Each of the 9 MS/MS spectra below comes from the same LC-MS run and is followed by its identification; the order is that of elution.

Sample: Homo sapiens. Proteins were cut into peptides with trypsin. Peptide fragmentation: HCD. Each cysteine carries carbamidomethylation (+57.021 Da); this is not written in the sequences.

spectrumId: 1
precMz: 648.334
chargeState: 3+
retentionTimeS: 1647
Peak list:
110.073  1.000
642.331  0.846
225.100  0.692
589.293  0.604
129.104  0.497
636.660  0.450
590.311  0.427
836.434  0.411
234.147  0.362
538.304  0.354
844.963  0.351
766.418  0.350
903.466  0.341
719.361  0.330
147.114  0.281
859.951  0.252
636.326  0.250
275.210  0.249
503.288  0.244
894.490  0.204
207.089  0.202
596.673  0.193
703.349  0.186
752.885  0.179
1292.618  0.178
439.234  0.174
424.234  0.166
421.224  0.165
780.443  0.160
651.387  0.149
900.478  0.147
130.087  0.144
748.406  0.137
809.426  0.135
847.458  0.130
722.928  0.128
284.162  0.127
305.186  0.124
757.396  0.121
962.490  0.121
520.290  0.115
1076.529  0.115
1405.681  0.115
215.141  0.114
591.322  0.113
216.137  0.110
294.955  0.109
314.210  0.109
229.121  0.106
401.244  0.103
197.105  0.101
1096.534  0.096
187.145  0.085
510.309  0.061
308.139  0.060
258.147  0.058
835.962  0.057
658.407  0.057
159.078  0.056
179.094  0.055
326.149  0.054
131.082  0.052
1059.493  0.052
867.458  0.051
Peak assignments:
y1 +K: 147.114
y2 +S: 234.147
y3 +A: 305.186
y5 +PT: 503.288
y7 +ES: 719.361
y8 +K: 847.458
y8(2+): 424.234
y9 +D: 962.490
y10 +N: 1076.529
y11(2+) +T: 589.293
y12 +D: 1292.618
y13 +L: 1405.681
y13(2+): 703.349
y14(2+) +V: 752.885
y15(2+) +I: 809.426
y16(2+) +T: 859.951
y17(2+) +S: 903.466
b2 +HS: 225.100
b3 +T: 326.149
b4 +I: 439.234
b5 +V: 538.304
b6 +L: 651.387
b7 +D: 766.418
b8 +T: 867.458
b10 +ND: 1096.534
y1-H2O: 129.104
y1-NH3: 130.087
y2-H2O: 216.137
y10-NH3: 1059.493
b2-H2O: 207.089
b3-H2O: 308.139
b4-H2O: 421.224
b5-H2O: 520.290
b7-H2O: 748.406
a2: 197.105
a5: 510.309
p-H2O(3+): 642.331
internal-AS-CO: 131.082
internal-AS: 159.078
internal-TI-CO: 187.145
internal-TI: 215.141
internal-LD: 229.121
internal-KE: 258.147
internal-TIV: 314.210
internal-STIV: 401.244
Imm-H: 110.073
Rank 1: HSTIVLDTNDKESPTASK 0.99
Molecular formula: C81H135N23O32
Bond coverage: 15 of 17

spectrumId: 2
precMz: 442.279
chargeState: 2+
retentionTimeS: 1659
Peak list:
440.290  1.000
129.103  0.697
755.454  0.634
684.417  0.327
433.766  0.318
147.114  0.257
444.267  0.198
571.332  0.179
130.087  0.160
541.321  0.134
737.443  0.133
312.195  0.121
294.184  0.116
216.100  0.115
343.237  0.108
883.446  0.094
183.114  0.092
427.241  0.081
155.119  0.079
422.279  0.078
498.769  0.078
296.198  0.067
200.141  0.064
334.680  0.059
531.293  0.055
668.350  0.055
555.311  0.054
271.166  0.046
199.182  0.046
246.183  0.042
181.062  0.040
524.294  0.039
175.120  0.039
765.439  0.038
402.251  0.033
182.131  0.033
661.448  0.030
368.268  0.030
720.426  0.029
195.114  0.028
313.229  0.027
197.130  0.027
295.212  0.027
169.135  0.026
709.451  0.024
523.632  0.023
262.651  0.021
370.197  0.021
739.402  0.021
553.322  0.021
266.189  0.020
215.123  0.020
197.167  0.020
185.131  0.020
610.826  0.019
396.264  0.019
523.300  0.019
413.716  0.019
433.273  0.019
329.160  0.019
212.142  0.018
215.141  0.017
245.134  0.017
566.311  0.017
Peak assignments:
y1 +K: 147.114
y2 +V: 246.183
y3 +P: 343.237
y4 +P: 440.290
y5 +M: 571.332
y6 +L: 684.417
y7 +A: 755.454
b2 +KA: 200.141
b3 +L: 313.229
b4 +M: 444.267
b5 +P: 541.321
b5(2+): 271.166
b7 +PV: 737.443
y1-H2O: 129.103
y1-NH3: 130.087
y4-H2O: 422.279
b2-H2O: 182.131
b2-NH3: 183.114
b3-H2O: 295.212
b3-NH3: 296.198
b4-NH3: 427.241
b5-NH3: 524.294
b5-NH3(2+): 262.651
a7: 709.451
p-H2O(2+): 433.273
p-NH3(2+): 433.766
internal-PV-CO: 169.135
internal-AL: 185.131
internal-PP: 195.114
internal-PV: 197.130
internal-LM: 245.134
internal-PPV: 294.184
Rank 1: KALMPPVK 0.99
Molecular formula: C41H74N10O9S
Bond coverage: 7 of 7

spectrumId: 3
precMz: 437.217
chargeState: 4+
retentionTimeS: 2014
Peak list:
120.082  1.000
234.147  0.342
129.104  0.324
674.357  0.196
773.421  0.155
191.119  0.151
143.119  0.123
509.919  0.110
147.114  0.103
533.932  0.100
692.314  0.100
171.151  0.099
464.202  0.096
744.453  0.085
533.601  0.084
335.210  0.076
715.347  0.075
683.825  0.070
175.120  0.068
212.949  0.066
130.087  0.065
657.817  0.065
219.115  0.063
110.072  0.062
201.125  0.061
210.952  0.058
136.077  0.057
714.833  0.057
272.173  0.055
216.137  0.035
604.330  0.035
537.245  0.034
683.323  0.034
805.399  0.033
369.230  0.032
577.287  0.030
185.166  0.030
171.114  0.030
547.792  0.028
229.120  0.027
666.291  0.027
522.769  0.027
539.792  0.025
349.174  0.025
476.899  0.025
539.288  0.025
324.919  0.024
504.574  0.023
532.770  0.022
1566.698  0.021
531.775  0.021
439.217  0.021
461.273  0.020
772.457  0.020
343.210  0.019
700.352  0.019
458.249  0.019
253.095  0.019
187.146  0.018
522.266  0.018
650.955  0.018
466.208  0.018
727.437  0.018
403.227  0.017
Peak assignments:
y1 +K: 147.114
y2 +S: 234.147
y3 +D: 349.174
y4 +N(+0.98): 464.202
y5 +L: 577.287
y6 +D: 692.314
y7 +L: 805.399
y9(2+) +EK: 531.775
y11(2+) +HD: 657.817
y12(2+) +N: 714.833
y12(3+): 476.899
y13(3+) +V: 509.919
y14(3+) +A: 533.601
b2 +FA: 219.115
y1-H2O: 129.104
y1-NH3: 130.087
y2-H2O: 216.137
y8-H2O(2+): 458.249
y9-H2O(2+): 522.769
a2: 191.119
internal-AV-CO: 143.119
internal-AV: 171.114
internal-LD-CO: 201.125
internal-LD: 229.120
internal-HD: 253.095
internal-VNHD: 466.208
Imm-H: 110.072
Imm-F: 120.082
y14(3+) isotope: 533.932
Rank 1: FAVNHDEKLDLN(+0.98)DSK 0.99
Molecular formula: C75H116N20O28
Bond coverage: 12 of 14

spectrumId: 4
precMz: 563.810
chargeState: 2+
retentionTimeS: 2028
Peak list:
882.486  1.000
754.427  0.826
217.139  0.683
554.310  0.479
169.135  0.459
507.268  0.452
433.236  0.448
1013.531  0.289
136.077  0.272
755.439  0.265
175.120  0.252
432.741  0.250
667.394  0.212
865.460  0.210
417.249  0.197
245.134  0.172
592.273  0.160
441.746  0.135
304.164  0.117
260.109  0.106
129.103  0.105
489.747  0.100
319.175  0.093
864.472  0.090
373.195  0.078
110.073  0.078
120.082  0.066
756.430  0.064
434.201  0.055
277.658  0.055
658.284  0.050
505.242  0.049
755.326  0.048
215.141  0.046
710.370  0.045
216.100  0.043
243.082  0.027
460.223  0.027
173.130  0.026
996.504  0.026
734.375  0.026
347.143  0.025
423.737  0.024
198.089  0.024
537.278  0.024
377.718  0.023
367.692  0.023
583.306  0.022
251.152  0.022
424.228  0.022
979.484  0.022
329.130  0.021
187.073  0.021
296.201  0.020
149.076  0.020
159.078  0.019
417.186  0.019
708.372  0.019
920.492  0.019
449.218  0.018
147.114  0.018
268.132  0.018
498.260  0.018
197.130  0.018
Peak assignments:
y1 +R: 175.120
y2 +Q(+0.98): 304.164
y3 +L: 417.249
y4 +H: 554.310
y4(2+): 277.658
y5 +L: 667.394
y6 +S: 754.427
y6(2+): 377.718
y7 +Q: 882.486
y7(2+): 441.746
y8 +M: 1013.531
y8(2+): 507.268
b2 +IM: 245.134
b3 +Q: 373.195
b4 +S: 460.223
b6 +LH: 710.370
y4-NH3: 537.278
y7-H2O: 864.472
y7-NH3: 865.460
y7-H2O(2+): 432.741
y7-NH3(2+): 433.236
y8-NH3: 996.504
y8-H2O(2+): 498.260
a2: 217.139
internal-QS-H2O: 198.089
internal-QS: 216.100
internal-LH: 251.152
internal-MQ: 260.109
internal-MQS-H2O: 329.130
internal-MQS: 347.143
Imm-H: 110.073
Rank 1: IMQSLHLQ(+0.98)R 0.99
Molecular formula: C48H83N15O14S
Bond coverage: 8 of 8

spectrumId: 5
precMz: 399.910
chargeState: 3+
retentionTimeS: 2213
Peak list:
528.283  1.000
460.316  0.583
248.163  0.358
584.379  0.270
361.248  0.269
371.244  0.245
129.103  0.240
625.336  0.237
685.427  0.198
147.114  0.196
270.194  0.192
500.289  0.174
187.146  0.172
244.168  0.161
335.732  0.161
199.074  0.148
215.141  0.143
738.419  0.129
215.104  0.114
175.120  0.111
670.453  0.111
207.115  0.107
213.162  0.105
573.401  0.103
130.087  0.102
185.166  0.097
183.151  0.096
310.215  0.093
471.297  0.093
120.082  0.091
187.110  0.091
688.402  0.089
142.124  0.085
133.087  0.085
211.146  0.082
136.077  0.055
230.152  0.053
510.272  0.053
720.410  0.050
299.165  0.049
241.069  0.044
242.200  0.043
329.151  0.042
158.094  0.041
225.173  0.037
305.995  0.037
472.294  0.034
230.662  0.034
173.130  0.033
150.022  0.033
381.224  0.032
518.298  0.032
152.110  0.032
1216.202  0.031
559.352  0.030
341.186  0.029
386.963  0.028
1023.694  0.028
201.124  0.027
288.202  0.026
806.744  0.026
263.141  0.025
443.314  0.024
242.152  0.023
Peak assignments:
y1 +K: 147.114
y2 +T: 248.163
y3 +L: 361.248
y4 +V: 460.316
y4(2+): 230.662
y5 +I: 573.401
y6 +P: 670.453
y6(2+): 335.732
b2 +RL: 270.194
b4 +Q(+0.98)E: 528.283
b5 +P: 625.336
b6 +I: 738.419
y1-H2O: 129.103
y1-NH3: 130.087
y2-H2O: 230.152
b3-H2O: 381.224
b4-H2O: 510.272
b6-H2O: 720.410
a2: 242.200
a3: 371.244
a4: 500.289
internal-PI-CO: 183.151
internal-IV-CO: 185.166
internal-LT-CO: 187.146
internal-PI: 211.146
internal-IV: 213.162
internal-LT: 215.141
internal-PIV: 310.215
Rank 1: RLQ(+0.98)EPIVLTK 0.90
Molecular formula: C54H96N14O16
Bond coverage: 7 of 9

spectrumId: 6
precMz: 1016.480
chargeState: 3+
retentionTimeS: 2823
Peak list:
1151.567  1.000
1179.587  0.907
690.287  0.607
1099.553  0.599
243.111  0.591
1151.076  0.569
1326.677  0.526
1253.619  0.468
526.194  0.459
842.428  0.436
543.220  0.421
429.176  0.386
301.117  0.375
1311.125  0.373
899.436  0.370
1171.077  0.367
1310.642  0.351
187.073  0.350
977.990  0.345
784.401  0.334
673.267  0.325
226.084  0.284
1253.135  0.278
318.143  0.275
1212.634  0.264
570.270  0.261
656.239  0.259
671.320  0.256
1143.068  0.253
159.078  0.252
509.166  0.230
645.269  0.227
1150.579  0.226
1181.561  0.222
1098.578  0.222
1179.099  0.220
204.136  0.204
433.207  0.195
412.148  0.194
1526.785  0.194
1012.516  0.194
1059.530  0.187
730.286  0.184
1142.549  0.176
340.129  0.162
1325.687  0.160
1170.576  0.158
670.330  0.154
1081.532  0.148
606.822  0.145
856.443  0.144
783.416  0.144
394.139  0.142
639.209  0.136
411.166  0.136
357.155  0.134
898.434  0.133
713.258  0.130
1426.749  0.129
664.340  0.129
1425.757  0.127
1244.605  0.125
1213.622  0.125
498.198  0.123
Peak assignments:
y2 +GK: 204.136
y4 +NN(+0.98): 433.207
y5 +H: 570.270
y6 +T: 671.320
y7 +L: 784.401
y8 +D: 899.436
y9 +L: 1012.516
y10 +S: 1099.553
y11 +L: 1212.634
y11(2+): 606.822
y12 +N: 1326.677
y13 +V: 1425.757
y14 +T: 1526.785
y16(2+) +GQ: 856.443
y21(2+): 1151.076
y22(2+) +G: 1179.587
y23(2+) +F: 1253.135
b2 +DA: 187.073
b3 +N: 301.117
b4 +Q: 429.176
b5 +N: 543.220
b6 +F: 690.287
y10-H2O: 1081.532
y21-NH3(2+): 1142.549
y22-H2O(2+): 1170.576
y22-NH3(2+): 1171.077
y23-NH3(2+): 1244.605
b4-H2O: 411.166
b4-NH3: 412.148
b5-NH3: 526.194
b6-NH3: 673.267
b7-NH3: 730.286
a2: 159.078
internal-NQ: 243.111
internal-NQN: 357.155
y13 isotope: 1426.749
Rank 1: DANQNFGPSYNQGQTVNLSLDLTHNN(+0.98)GK 0.85 / DANQNFGPSYNQGQTVNLSLDLTHN(+0.98)NGK 0.10
Too few site-determining ions to place the modification firmly.
Molecular formula: C128H195N39O48
Bond coverage: 19 of 27

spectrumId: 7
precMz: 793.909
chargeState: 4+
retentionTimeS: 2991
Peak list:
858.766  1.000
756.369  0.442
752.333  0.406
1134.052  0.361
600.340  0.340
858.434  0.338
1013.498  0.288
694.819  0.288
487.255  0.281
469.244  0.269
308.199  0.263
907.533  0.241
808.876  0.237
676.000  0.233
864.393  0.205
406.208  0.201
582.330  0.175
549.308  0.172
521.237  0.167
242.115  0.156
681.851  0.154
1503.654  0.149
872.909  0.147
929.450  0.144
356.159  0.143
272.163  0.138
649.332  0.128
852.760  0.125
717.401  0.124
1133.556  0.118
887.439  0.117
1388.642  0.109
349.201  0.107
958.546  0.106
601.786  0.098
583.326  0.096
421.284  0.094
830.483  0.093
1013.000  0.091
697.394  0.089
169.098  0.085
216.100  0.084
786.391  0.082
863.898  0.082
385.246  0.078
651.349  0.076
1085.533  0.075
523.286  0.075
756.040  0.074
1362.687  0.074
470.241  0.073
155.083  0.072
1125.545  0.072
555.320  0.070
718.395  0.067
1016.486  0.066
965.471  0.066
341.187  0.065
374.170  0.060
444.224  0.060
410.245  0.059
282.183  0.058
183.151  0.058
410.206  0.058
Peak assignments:
y4: 406.208
y5 +D: 521.237
y6 +K: 649.332
y7 +H: 786.391
y8 +T: 887.439
y8(2+): 444.224
y9 +E: 1016.486
y10(2+) +W: 601.786
y12 +GE: 1388.642
y12(2+): 694.819
y18(2+): 1013.000
y21(2+) +PGS: 1133.556
y21(3+): 756.040
y24(3+) +PPL: 858.434
b5: 487.255
b6 +L: 600.340
b7 +P: 697.394
b9 +PL: 907.533
y15-NH3(2+): 863.898
b5-H2O: 469.244
b6-H2O: 582.330
internal-PGS: 242.115
internal-SAL: 272.163
internal-ALP: 282.183
internal-LPP: 308.199
internal-SQSA: 374.170
internal-PGSPA: 410.206
internal-PAIQ: 410.245
internal-LPPL: 421.284
internal-PPLPGS: 549.308
y24(3+) isotope: 858.766
Rank 1: ISQSALPPLPGSPAIQINGEWETHKDSSGR 0.90
Molecular formula: C138H218N40O46
Bond coverage: 13 of 29

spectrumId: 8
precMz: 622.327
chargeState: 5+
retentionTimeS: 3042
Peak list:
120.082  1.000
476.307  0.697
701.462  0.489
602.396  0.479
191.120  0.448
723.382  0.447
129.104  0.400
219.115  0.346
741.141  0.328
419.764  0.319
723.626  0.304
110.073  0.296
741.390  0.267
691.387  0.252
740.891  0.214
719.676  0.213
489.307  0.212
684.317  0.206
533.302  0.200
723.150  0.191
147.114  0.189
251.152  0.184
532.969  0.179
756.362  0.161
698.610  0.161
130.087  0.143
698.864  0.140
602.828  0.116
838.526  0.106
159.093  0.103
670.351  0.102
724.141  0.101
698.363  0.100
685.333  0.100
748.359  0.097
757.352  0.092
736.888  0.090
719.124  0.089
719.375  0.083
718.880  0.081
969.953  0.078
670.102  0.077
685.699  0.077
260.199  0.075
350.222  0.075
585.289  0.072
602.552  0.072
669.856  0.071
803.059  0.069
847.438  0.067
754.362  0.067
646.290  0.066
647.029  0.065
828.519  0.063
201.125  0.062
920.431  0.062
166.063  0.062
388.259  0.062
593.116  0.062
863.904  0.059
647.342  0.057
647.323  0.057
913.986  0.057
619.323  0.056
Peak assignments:
y1 +K: 147.114
y2 +L: 260.199
y4 +GA: 388.259
y5 +T: 489.307
y6 +I: 602.396
y7 +V: 701.462
y8 +H: 838.526
y8(2+): 419.764
y9(2+) +I: 476.307
y12(2+) +WED: 691.387
y14(3+) +SK: 532.969
b2 +FA: 219.115
b6: 684.317
b10(2+): 585.289
b13(2+) +LND: 756.362
b18(3+): 719.676
b20(3+) +IH: 803.059
y1-H2O: 129.104
y1-NH3: 130.087
a2: 191.120
internal-IH: 251.152
internal-IHV: 350.222
Imm-H: 110.073
Imm-F: 120.082
Imm-W: 159.093
y14(3+) isotope: 533.302
Rank 1: FAVNHDEKLDLNDSKWEDIHVITGALK 0.99
Molecular formula: C139H215N37O44
Bond coverage: 13 of 26

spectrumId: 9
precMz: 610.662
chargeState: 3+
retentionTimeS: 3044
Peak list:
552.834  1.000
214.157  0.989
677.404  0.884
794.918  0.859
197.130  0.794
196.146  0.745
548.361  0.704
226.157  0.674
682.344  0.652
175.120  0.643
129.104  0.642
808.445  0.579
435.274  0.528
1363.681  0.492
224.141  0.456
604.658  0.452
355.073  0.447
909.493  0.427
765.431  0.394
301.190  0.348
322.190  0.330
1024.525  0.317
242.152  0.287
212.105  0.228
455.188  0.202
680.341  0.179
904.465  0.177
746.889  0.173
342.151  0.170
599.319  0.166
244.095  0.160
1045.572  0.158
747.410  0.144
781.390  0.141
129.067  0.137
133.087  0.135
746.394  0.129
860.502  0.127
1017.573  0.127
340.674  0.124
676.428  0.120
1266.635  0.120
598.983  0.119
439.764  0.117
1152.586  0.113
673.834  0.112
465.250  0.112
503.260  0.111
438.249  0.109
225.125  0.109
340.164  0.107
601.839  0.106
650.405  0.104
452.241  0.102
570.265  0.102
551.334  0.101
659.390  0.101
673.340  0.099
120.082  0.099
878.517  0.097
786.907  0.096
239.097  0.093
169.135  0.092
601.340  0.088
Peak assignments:
y1 +R: 175.120
y2 +F: 322.190
y3 +L: 435.274
y4 +I: 548.361
y5 +Q(+0.98): 677.404
y6 +M: 808.445
y7 +T: 909.493
y8 +D: 1024.525
y9 +Q: 1152.586
y10 +N: 1266.635
y11 +P: 1363.681
y11(2+): 682.344
y12(2+) +K: 746.394
y13(2+) +P: 794.918
b2 +QL: 242.152
y11-H2O(2+): 673.340
y11-NH3(2+): 673.834
b2-H2O: 224.141
b2-NH3: 225.125
b8-NH3: 904.465
b8-H2O(2+): 452.241
b9-NH3(2+): 503.260
a2: 214.157
p-H2O(3+): 604.658
internal-PN: 212.105
internal-PK: 226.157
internal-QD: 244.095
internal-PNQ: 340.164
internal-PKPNQD: 680.341
Imm-F: 120.082
y12(2+) isotope: 746.889
Rank 1: QLPKPNQDTMQ(+0.98)ILFR 0.99
Molecular formula: C81H132N22O24S
Bond coverage: 13 of 14